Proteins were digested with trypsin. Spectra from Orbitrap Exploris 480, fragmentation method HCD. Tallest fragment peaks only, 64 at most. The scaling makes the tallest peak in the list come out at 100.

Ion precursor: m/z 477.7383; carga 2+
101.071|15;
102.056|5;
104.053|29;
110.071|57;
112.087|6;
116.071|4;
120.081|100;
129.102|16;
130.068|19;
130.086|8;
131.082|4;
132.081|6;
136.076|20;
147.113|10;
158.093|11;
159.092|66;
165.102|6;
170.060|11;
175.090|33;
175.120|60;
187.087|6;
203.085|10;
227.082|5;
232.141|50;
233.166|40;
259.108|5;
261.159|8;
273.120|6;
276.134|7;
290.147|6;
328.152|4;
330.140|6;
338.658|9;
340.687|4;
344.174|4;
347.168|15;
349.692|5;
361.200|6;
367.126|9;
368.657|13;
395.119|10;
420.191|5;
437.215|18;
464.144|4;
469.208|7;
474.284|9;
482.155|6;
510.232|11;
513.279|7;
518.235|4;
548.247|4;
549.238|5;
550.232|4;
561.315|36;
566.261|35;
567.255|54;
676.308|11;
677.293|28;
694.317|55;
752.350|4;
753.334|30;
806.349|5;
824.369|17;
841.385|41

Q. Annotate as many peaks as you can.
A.
y1 +R	175.120
y2 +D	290.147
y3 +F	437.215
y4 +E	566.261
y5 +Q	694.317
y6 +F	841.385
b2 +IF	261.159
y1-NH3	158.093
y2-NH3	273.120
y3-NH3	420.191
y4-H2O	548.247
y4-NH3	549.238
y5-H2O	676.308
y5-NH3	677.293
y5-H2O++	338.658
a2	233.166
int FQ	276.134
imm(Q)	101.071
imm(E)	102.056
imm(R-NH3)	112.087
imm(F)	120.081

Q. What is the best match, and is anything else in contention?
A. IFQEFDR
Reliability: confident

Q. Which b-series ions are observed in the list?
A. b2.